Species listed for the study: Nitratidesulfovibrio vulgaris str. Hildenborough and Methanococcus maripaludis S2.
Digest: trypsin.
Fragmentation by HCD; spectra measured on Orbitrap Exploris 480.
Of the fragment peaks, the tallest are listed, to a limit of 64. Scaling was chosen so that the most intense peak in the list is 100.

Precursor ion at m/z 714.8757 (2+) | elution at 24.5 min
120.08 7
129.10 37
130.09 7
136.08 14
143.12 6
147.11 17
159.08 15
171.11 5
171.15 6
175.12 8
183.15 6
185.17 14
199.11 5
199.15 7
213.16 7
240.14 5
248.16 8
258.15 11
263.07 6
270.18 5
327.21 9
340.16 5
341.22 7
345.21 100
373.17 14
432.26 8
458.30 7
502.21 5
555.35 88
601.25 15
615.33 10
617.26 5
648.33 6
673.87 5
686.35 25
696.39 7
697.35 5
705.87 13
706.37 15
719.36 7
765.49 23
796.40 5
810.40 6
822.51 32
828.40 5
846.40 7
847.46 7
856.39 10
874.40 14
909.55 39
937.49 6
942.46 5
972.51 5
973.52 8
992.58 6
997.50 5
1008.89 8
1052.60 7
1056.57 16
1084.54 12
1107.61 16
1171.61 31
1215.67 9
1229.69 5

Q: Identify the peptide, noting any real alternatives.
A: TGVDM(ox)SGPIPLPTK (almost certain)

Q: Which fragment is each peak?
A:
129.10 y1-H2O
130.09 y1-NH3
147.11 y1
159.08 b2
171.11 PT-CO internal
199.11 PT internal
240.14 b3-H2O
248.16 y2
258.15 b3
263.07 DM(ox) internal
327.21 y3-H2O
345.21 y3
373.17 b4
458.30 y4
555.35 y5
705.87 prec-H2O++
706.37 prec-H2O++ 13C
765.49 y7
810.40 b9-CH4SO
822.51 y8
856.39 b9-H2O
874.40 b9
909.55 y9
992.58 y10-CH4SO
1056.57 y10
1084.54 b11
1107.61 y11-CH4SO
1171.61 y11

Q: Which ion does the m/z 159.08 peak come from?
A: At m/z 159.08: b2, corresponding to the first 2 residues (TG), charge 1+.